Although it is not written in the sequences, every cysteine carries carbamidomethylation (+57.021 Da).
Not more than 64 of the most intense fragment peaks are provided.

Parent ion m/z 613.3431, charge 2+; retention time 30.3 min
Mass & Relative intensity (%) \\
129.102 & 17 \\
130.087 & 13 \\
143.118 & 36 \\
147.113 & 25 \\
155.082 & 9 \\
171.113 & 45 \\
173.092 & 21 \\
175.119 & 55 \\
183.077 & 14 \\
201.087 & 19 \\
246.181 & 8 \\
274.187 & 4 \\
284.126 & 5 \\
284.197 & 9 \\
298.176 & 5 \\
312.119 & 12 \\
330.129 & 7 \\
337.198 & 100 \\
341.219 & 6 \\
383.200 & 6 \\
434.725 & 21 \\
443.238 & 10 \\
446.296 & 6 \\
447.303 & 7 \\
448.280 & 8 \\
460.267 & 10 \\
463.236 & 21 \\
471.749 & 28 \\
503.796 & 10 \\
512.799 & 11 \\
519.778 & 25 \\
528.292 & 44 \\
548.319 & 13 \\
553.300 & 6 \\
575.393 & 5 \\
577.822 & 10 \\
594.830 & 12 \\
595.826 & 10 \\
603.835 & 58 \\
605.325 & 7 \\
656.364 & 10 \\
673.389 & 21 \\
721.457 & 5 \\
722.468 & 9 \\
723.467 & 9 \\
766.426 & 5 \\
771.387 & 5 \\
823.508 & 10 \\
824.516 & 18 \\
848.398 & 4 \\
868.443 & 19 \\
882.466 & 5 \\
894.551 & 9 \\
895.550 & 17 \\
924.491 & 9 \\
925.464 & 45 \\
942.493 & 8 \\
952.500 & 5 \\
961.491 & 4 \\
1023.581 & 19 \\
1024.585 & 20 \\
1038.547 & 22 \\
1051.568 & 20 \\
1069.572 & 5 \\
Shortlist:
  AVLGPDGRWVR | secure, 99%
Formula: C55H88N18O14
Monoisotopic mass: 1224.6727 Da
Precursor mass error: -0.9 ppm
Share of listed intensity explained: 58%
Backbone bonds with an ion: 8 of 10
Observed mass: 1224.672 Da
Residues the ladder does not order: P5-D6, G7-R8
Fragment assignments:
a2	143.118
int. GP	155.082
b2	171.113
y1	175.119
y2	274.187
b3	284.197
y5++	337.198
b4	341.219
y7-NH3++	434.725
y7++	443.238
y3	460.267
y8-NH3++	463.236
y8++	471.749
y9-NH3++	519.778
y9++	528.292
b6	553.300
y10++	577.822
y5-NH3	656.364
y5	673.389
b8	766.426
y6-NH3	771.387
y7-NH3	868.443
y8-NH3	925.464
y8	942.493
b9	952.500
y9-NH3	1038.547
b10	1051.568

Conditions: The fragments were produced by HCD. The peptides are synthetic standards.